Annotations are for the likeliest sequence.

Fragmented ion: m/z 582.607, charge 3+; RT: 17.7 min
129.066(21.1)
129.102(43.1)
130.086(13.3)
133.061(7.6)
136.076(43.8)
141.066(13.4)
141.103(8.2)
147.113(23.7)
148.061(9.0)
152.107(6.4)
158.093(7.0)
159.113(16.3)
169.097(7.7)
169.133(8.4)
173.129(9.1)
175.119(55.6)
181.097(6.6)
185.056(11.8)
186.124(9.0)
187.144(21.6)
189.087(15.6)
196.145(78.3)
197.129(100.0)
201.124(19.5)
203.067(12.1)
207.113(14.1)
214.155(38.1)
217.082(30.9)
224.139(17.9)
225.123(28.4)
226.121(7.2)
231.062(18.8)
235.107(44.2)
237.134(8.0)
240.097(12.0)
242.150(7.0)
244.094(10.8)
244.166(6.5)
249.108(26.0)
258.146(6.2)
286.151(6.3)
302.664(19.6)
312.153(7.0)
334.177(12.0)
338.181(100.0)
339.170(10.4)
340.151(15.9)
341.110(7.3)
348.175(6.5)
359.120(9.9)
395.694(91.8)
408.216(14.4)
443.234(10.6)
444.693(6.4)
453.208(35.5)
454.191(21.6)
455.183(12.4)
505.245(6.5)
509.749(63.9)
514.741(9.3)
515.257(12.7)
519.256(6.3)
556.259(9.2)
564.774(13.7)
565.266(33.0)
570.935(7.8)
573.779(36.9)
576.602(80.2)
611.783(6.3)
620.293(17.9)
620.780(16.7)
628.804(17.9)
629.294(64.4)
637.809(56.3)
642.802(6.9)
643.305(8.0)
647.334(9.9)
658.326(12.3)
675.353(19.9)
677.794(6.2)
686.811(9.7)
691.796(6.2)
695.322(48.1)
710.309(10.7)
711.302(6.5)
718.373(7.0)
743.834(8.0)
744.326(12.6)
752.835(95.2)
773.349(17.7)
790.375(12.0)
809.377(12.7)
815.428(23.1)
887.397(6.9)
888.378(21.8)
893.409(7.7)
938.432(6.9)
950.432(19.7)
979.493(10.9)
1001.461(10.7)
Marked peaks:
175.119  y(1)+
675.353  y(5)+
338.181  y(5)++
790.375  y(6)+
395.694  y(6)++
453.208  y(7)++
509.749  y(8)++
573.779  y(9)++
637.809  y(10)++
695.322  y(11)++
752.835  y(12)++
809.377  y(13)++
242.150  b(2)+
158.093  y(1)-NH3+
286.151  y(2)-H2O+
443.234  y(3)-NH3+
658.326  y(5)-NH3+
773.349  y(6)-NH3+
887.397  y(7)-H2O+
888.378  y(7)-NH3+
444.693  y(7)-NH3++
1001.461  y(8)-NH3+
564.774  y(9)-H2O++
565.266  y(9)-NH3++
628.804  y(10)-H2O++
629.294  y(10)-NH3++
686.811  y(11)-NH3++
743.834  y(12)-H2O++
744.326  y(12)-NH3++
224.139  b(2)-H2O+
225.123  b(2)-NH3+
339.170  b(3)-H2O+
340.151  b(3)-NH3+
454.191  b(4)-H2O+
710.309  b(6)-H2O+
711.302  b(6)-NH3+
214.155  a(2)+
576.602  precursor-H2O+++
185.056  internal DS-H2O
203.067  internal DS
231.062  internal DD
244.094  internal DQ
359.120  internal DDQ
Shortlist:
1. QLDDQQLDDSQRER	almost certain
Modifications: none | Molecular formula: C68H112N24O30 | Theoretical neutral mass: 1744.7976 Da | Bond coverage: 10 of 13 | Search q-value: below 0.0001 | Residues the ladder does not order: S10-E13

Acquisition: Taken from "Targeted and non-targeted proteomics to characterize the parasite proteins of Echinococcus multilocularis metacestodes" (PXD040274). The sample material stems from Echinococcus multilocularis. Sample details: material: metacestode vesicle tissue; method: nanoLC C18, Q Exactive, data-dependent label-free. Enzymatic digestion was performed using trypsin. Ions fragmented via HCD.